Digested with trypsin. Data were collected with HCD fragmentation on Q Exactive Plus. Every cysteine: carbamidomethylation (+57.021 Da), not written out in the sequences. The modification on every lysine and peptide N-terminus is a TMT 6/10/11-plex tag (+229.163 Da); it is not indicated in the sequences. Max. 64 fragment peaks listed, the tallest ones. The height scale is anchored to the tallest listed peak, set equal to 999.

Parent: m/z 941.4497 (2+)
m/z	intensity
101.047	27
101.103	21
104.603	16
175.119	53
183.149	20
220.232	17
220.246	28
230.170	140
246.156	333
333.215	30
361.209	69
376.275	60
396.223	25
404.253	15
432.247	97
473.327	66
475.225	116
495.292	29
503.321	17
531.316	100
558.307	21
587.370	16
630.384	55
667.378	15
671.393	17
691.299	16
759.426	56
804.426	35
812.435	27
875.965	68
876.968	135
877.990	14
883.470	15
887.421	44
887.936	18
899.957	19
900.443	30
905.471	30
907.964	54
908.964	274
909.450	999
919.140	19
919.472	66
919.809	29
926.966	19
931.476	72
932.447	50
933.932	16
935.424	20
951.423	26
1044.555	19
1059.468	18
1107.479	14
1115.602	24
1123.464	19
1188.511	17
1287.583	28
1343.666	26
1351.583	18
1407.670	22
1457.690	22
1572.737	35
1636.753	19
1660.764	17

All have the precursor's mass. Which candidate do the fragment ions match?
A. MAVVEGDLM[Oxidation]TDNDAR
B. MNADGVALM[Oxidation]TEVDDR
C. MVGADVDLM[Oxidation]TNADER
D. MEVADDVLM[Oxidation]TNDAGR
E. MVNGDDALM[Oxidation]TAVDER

A. Matches among the b and y ions: 15 for A, 3 for B, 2 for C, 2 for D and 3 for E.

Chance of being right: 99%
Peak annotations: 175.119 (y1), 246.156 (y2), 475.225 (y4), 691.299 (y6), 951.423 (y8), 1123.464 (y10), 1351.583 (y12), 361.209 (b1), 432.247 (b2), 531.316 (b3), 630.384 (b4), 759.426 (b5), 931.476 (b7), 1044.555 (b8), 1407.670 (b11), 887.421 (y8-CH4SO), 1059.468 (y10-CH4SO), 1188.511 (y11-CH4SO), 1287.583 (y12-CH4SO), 1457.690 (y14-CH4SO), 1343.666 (b11-CH4SO), 1572.737 (b13-CH4SO), 333.215 (a1), 404.253 (a2), 503.321 (a3), 909.450 (prec-CH4SO²⁺), 932.447 (prec-H2O²⁺), 230.170 (intact tag)